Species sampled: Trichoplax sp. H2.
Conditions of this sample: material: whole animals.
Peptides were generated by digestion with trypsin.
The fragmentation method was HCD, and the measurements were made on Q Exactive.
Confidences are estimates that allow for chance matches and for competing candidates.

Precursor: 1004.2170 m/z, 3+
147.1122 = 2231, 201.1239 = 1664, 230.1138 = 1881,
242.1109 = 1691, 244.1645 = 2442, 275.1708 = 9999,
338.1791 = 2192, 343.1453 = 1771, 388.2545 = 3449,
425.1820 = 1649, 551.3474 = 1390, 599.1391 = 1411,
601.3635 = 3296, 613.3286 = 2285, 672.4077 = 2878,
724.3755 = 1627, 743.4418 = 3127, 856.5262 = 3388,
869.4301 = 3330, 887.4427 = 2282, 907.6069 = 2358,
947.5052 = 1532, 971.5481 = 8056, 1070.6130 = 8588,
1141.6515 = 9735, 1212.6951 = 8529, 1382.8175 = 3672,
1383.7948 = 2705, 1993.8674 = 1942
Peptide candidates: {"ASTQIGETVLVSGAAGSVGLAAVDIAANVIGAK": "high"}
Modifications: none
Molecular formula: C130H224N36O45
Error: -1.8 ppm
Source protein: Enoyl reductase (ER) domain-containing protein (TRIADDRAFT_52178, B3RLZ5)
Neutral mass: 3009.629 Da
Explained peaks: {"y1+": 147.1122, "y2-NH3+": 201.1239, "internal TQ": 230.1138, "b3-H2O+": 242.1109, "y5++": 244.1645, "y3+": 275.1708, "y4+": 388.2545, "y6+": 601.3635, "y7+": 672.4077, "y8+": 743.4418, "y9+": 856.5262, "b9-H2O+": 869.4301, "b9+": 887.4427, "y10+": 971.5481, "y11+": 1070.6130, "y12+": 1141.6515, "y13+": 1212.6951}